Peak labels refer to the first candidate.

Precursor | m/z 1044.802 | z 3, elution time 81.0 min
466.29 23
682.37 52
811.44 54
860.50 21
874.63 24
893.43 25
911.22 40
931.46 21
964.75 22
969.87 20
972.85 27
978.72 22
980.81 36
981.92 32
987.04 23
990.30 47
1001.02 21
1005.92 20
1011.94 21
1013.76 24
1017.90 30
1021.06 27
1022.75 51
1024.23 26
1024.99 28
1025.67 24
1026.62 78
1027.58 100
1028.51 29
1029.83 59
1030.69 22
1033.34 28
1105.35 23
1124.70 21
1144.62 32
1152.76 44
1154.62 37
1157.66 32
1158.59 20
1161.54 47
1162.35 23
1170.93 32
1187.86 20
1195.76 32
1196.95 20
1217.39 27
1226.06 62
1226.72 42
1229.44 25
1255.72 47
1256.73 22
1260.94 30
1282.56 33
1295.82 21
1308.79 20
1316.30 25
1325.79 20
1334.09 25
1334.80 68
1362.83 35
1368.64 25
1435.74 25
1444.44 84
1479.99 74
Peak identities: 466.29 -> y4, 682.37 -> y6, 811.44 -> y7, 990.30 -> b19^2, 1105.35 -> b21^2, 1152.76 -> b22-H2O^2, 1154.62 -> y10, 1157.66 -> b12, 1158.59 -> b12 iso1, 1161.54 -> b22^2, 1217.39 -> b23-H2O^2, 1226.06 -> b23^2, 1255.72 -> y11, 1256.73 -> y11 iso1, 1334.09 -> b25^2, 1362.83 -> b26^2, 1368.64 -> y12, 1444.44 -> b27^2, 1479.99 -> b28^2
First choice: HVSGADFEGGTVYVDTELTDDIESEGYAR
Posterior probability: 0.90
Also possible: none found
Formula: C134H198N34O53
Calculated monoisotopic mass: 3131.3843 Da
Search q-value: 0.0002
Species: Haloferax volcanii
Neutral mass: 3131.384 Da
Stretches of unproven order: H1-V12, Y13-E17, S24-E25

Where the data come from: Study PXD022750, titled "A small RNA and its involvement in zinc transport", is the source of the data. Origin (species): Haloferax volcanii. The sample: strain: H66; genotype: wild type; material: cells; extract: cytosolic fraction; medium: Hv-Ca medium with uracil; time: exponential phase (OD650 0.6-0.74). Digestion protease: trypsin. MS/MS on LTQ Orbitrap Velos, fragmentation by CID. Fragment masses are of low resolution, good to about 0.5 m/z.